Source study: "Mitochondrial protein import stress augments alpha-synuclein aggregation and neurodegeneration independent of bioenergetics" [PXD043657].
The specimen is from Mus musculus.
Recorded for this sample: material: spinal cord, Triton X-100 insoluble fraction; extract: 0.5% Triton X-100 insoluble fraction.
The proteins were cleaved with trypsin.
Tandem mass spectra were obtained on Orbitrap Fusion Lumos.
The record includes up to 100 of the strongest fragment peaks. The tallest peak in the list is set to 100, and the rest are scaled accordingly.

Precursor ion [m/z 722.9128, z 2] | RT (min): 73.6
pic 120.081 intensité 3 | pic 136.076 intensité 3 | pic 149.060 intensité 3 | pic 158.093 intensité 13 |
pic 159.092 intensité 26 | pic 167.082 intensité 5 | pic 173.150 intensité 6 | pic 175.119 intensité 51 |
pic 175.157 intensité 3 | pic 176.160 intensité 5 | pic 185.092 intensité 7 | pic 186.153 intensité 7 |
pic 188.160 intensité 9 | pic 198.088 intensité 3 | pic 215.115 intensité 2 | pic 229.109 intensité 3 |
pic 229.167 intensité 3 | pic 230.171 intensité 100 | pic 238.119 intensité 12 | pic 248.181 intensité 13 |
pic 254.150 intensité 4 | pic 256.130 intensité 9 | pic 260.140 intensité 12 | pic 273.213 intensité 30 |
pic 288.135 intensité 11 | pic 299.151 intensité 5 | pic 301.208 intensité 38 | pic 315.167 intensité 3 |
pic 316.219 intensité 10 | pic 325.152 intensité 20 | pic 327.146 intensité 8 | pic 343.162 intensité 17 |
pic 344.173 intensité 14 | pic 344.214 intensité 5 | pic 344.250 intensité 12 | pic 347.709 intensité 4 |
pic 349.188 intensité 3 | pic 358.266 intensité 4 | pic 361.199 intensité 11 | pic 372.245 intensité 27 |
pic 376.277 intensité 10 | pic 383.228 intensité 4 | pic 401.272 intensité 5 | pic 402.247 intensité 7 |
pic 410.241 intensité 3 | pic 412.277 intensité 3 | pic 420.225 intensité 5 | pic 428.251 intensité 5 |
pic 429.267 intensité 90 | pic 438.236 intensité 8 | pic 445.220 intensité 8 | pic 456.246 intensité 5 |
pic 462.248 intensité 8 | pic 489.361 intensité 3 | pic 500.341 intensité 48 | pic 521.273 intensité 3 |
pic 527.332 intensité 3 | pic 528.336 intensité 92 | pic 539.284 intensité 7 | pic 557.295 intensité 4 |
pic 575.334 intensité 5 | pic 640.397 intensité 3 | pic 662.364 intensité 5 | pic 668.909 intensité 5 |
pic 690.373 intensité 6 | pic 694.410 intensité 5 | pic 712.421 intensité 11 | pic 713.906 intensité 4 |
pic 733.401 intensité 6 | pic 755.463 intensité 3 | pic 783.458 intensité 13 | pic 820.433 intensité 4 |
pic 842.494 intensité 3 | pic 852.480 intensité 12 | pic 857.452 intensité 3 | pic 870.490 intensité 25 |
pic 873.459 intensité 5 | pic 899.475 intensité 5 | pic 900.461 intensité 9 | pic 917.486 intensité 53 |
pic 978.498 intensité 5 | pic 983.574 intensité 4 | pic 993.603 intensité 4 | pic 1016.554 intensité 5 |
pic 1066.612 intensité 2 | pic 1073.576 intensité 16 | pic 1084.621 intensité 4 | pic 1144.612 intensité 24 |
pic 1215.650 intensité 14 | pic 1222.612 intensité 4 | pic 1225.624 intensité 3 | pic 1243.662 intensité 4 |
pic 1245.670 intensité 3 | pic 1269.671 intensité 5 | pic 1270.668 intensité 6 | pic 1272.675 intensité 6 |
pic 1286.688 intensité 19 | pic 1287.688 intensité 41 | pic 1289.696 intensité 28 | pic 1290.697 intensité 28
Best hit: (+229.16)-AAGVPSASITWR
P(correct): 99%
Other contenders: none found
Molecular formula: C62[13C]4H106N17[15N]O18
Calculated mass: 1443.8037 Da
Share of listed intensity explained: 70%
Backbone bonds with an ion: 11 of 11
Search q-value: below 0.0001
Protein match: Basement membrane-specific heparan sulfate proteoglycan core protein (Hspg2, Q05793)
Organism: Mus musculus
Measured neutral mass: 1443.811 Da
Fragment annotation: 175.119 = y1, 361.199 = y2, 462.248 = y3, 575.334 = y4, 662.364 = y5, 733.401 = y6, 820.433 = y7, 917.486 = y8, 1016.554 = y9, 1073.576 = y10, 1144.612 = y11, 301.208 = b1, 372.245 = b2, 429.267 = b3, 528.336 = b4, 712.421 = b6, 783.458 = b7, 870.490 = b8, 983.574 = b9, 1084.621 = b10, 158.093 = y1-NH3, 344.173 = y2-NH3, 445.220 = y3-NH3, 899.475 = y8-H2O, 900.461 = y8-NH3, 694.410 = b6-H2O, 852.480 = b8-H2O, 1066.612 = b10-H2O, 273.213 = a1, 344.250 = a2, 401.272 = a3, 500.341 = a4, 755.463 = a7, 842.494 = a8, 713.906 = parent-H2O^2, 167.082 = int. PS-H2O, 185.092 = int. PS, 238.119 = int. PSA-H2O, 254.150 = int. GVP, 256.130 = int. PSA, 260.140 = int. TW-CO, 288.135 = int. TW, 343.162 = int. PSAS, 456.246 = int. PSASI, 557.295 = int. PSASIT, 159.092 = immonium W, 230.171 = cleaved tag